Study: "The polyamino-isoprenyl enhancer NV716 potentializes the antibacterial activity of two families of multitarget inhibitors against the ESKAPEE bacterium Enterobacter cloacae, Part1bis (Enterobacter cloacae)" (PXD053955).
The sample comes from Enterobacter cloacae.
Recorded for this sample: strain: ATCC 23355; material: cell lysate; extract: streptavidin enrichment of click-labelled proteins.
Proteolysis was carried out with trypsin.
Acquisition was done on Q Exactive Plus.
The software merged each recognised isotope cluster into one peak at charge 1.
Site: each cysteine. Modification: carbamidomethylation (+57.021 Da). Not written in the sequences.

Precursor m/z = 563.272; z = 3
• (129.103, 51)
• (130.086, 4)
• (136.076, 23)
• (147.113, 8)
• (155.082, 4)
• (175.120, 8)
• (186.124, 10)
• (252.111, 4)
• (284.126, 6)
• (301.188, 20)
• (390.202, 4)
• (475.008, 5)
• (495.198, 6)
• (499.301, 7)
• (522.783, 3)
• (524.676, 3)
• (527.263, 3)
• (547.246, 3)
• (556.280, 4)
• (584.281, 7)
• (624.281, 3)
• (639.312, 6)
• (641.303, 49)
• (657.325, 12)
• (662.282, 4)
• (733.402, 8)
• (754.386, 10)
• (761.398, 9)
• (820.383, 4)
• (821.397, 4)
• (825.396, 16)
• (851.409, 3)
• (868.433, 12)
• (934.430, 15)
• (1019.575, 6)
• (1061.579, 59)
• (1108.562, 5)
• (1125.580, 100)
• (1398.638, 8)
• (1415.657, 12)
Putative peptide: SGKPGETYNIGGHNEK [very high, 99%]
Formula: C71H110N22O26 | Calculated monoisotopic mass: 1686.7962 Da | Intensity explained: 48% | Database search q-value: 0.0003 | Species: Enterobacter cloacae | Measured neutral mass: 1686.794 Da
Explained peaks:
147.11 → y1
390.20 → y3
527.26 → y4
584.28 → y5
641.30 → y6
754.39 → y7
868.43 → y8
1415.66 → y13
556.28 → b6
657.33 → b7
820.38 → b8
934.43 → b9
129.10 → y1-18
130.09 → y1-17
284.13 → y5-17(2+)
624.28 → y6-17
851.41 → y8-17
1398.64 → y13-17
639.31 → b7-18
252.11 → internal-GGH
662.28 → internal-PGETYN
136.08 → immonium Y